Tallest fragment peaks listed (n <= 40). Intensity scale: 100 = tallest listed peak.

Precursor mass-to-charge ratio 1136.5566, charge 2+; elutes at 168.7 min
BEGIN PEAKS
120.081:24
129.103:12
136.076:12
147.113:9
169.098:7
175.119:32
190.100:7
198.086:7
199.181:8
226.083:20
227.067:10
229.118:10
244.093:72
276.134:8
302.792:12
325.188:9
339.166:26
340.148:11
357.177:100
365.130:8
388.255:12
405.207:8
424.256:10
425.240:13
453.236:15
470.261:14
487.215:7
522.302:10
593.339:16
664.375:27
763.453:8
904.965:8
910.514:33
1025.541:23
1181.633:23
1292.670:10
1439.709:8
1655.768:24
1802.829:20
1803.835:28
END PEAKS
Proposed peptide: QDLIFGC[+57.0215]EQGVDFVAASFIR (99%)
Calculated mass: 2271.0994 Da
Error: -0.3 ppm
Explained intensity: 72%
Bond coverage: 12 of 19
Source protein: Pyruvate kinase (pykF, B4EWN5)
Protein positions: 176-195
Precursor neutral mass: 2271.099 Da
Order taken from the database: Q1-D2, G6-Q9, G10-V11, S17-I19
Peak assignments: immonium F 120.081 | y1 175.119 | b2-H2O 226.083 | b2-NH3 227.067 | internal-DL 229.118 | b2 244.093 | b3-H2O 339.166 | b3-NH3 340.148 | b3 357.177 | internal-FGC[+57.0215] 365.130 | b4-NH3 453.236 | b4 470.261 | y4 522.302 | y5 593.339 | y6 664.375 | y7 763.453 | y8 910.514 | y9 1025.541 | y11 1181.633 | y12-NH3 1292.670 | y15 1655.768

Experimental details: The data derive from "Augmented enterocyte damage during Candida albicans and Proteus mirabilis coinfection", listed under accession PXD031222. Organisms in this study: Candida albicans and Proteus mirabilis HI4320. Sample details: strain: HI4320; medium: KBM cell culture medium; treatment: none (unconditioned medium); time: 5 h. Protein digestion was performed with trypsin. Instrument used: Q Exactive HF.